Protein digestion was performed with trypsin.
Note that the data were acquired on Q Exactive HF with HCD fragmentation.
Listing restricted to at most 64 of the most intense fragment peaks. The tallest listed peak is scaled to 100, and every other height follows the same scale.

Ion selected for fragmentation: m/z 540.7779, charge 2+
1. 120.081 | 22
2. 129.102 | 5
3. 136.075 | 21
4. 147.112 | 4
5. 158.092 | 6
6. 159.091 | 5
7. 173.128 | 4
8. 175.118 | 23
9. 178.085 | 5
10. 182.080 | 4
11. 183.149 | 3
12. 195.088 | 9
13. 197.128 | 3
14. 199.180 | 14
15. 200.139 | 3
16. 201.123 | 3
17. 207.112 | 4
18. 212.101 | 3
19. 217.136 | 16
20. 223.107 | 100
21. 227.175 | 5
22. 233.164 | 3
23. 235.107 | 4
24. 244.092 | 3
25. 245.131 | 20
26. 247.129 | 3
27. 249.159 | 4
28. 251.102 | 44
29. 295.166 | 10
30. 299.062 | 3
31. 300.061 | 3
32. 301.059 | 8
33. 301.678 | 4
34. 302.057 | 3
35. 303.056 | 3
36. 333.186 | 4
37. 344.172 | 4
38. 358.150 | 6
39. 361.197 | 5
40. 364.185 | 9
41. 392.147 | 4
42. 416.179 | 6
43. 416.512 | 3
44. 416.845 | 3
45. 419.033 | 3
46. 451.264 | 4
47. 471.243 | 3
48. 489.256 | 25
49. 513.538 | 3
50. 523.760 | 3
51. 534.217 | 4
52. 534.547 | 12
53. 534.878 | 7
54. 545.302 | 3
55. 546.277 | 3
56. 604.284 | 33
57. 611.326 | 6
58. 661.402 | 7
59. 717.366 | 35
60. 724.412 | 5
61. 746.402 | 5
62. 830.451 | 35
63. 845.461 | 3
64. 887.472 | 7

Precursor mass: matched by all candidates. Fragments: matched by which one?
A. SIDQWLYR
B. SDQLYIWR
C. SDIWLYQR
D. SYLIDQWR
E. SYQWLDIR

(D)
b and y ions matched to peaks: 3 for A, 2 for B, 1 for C, 8 for D and 3 for E.

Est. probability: 0.99
Peak identities: {"223.107": "a2", "251.102": "b2", "830.451": "y6", "717.366": "y5", "604.284": "y4", "489.256": "y3", "175.118": "y1", "136.075": "Y immonium", "199.180": "internal LI-28", "364.185": "b3", "158.092": "y1-17", "227.175": "internal LI", "159.091": "W immonium", "361.197": "y2", "344.172": "y2-17", "244.092": "internal DQ", "471.243": "y3-18"}